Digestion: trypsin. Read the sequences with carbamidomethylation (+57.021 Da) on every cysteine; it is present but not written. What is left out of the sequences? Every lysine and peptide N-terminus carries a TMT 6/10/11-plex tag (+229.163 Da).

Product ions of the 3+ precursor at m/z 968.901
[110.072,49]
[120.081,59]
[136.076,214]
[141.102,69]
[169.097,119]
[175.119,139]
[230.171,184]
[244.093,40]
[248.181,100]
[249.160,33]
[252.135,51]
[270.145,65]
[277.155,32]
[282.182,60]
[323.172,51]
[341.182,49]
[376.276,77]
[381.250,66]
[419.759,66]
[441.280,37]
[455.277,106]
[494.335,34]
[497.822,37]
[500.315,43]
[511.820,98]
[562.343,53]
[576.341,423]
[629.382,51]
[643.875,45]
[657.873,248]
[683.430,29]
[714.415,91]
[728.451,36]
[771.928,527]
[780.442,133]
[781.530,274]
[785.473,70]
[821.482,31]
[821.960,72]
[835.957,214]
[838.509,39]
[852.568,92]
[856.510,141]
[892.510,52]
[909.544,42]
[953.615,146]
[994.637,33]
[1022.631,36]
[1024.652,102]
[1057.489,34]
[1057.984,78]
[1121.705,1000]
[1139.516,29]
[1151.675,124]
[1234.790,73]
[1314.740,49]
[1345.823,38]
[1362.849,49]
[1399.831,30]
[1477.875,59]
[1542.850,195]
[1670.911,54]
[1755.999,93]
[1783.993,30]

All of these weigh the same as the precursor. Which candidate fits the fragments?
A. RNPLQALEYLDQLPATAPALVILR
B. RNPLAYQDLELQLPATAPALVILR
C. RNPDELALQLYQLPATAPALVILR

A, namely RNPLQALEYLDQLPATAPALVILR.

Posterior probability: 99%
Marked peaks: 136.076 -> Imm-Y, 141.102 -> int. PA-28, 169.097 -> int. PA, 175.119 -> y1, 230.171 -> intact tag, 244.093 -> int. DQ, 249.160 -> int. YL-28, 252.135 -> int. PAT-18, 270.145 -> int. PAT, 277.155 -> int. YL, 282.182 -> int. LPA, 341.182 -> int. PATA, 381.250 -> int. PALV, 419.759 -> b5^2, 455.277 -> b6^2, 494.335 -> int. PALVI, 500.315 -> b2, 511.820 -> b7^2, 576.341 -> b8^2, 657.873 -> b9^2, 714.415 -> b10^2, 771.928 -> b11^2, 781.530 -> y7, 821.482 -> b5-17, 835.957 -> b12^2, 838.509 -> b5, 852.568 -> y8, 909.544 -> b6, 953.615 -> y9, 994.637 -> a7, 1022.631 -> b7, 1024.652 -> y10, 1121.705 -> y11, 1151.675 -> b8, 1234.790 -> y12, 1314.740 -> b9, 1345.823 -> y13-17, 1362.849 -> y13, 1477.875 -> y14, 1542.850 -> b11, 1670.911 -> b12, 1755.999 -> a13, 1783.993 -> b13